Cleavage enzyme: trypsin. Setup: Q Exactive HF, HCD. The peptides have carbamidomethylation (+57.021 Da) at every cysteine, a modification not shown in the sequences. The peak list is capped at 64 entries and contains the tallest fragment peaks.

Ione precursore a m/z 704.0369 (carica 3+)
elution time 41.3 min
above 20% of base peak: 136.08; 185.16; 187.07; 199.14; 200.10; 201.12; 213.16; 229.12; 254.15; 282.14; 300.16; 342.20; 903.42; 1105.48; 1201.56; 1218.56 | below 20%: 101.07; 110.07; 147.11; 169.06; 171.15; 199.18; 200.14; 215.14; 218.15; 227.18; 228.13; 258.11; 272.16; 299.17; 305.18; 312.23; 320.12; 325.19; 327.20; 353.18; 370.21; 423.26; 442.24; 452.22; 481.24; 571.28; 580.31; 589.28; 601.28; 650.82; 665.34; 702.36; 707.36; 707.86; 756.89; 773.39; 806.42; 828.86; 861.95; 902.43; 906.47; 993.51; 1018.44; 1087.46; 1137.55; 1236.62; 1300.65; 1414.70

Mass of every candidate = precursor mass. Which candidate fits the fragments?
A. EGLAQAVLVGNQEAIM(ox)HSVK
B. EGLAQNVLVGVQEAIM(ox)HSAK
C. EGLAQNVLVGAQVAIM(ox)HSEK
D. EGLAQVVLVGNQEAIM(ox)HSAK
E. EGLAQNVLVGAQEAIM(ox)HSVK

Option: D; peptide: EGLAQVVLVGNQEAIM(ox)HSAK. A count of matched b and y ions gives 4 for A, 11 for B, 4 for C, 17 for D and 4 for E.

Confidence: very high, 99%
Assignments: y1 147.11, y2 218.15, y3 305.18, y4 442.24, y5 589.28, y6 702.36, y7 773.39, y8 902.43, y11 1201.56, y11++ 601.28, y12 1300.65, y12++ 650.82, y13++ 707.36, y14++ 756.89, y15++ 806.42, b2 187.07, b3 300.16, y2-H2O 200.14, y2-NH3 201.12, y11-CH4SO 1137.55, y16-NH3++ 861.95, b2-H2O 169.06, b3-H2O 282.14, b4-H2O 353.18, b5-H2O 481.24, b6-H2O 580.31, a3 272.16, int(VV-CO) 171.15, int(VL-CO) 185.16, int(VV) 199.14, int(AQ) 200.10, int(VL) 213.16, int(QV) 228.13, int(QE) 258.11, int(AQV) 299.17, int(VVL) 312.23, int(QVV) 327.20, int(GLAQ) 370.21, immonium Q 101.07, immonium H 110.07, y13++ isotope 707.86
Probable second peptide in the scan: DLLLTSSYLSDSGSTGEHTK/3 at m/z 704.34, with b2 229.12, b3 342.20, y5 571.28, y10 1018.44, y11 1105.48, y12 1218.56